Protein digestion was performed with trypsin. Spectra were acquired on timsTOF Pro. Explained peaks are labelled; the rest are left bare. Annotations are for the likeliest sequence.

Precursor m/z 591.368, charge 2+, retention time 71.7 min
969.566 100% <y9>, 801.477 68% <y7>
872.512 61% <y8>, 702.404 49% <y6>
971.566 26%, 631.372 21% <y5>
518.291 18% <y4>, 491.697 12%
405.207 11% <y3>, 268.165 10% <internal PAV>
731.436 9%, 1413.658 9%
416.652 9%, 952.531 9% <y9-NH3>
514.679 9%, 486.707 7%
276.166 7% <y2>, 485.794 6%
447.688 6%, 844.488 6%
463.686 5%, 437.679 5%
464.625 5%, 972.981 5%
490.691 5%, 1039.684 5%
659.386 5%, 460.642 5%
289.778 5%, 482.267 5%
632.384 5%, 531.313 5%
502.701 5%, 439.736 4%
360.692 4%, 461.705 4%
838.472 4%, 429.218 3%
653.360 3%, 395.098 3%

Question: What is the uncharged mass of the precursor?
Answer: The m/z less the proton mass (1.00728), all multiplied by 2, is 1180.721 Da.

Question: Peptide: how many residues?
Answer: 11 residues in total.

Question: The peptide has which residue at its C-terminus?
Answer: Arginine, symbol R.

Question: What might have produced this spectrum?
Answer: VLPAVAILETR (high)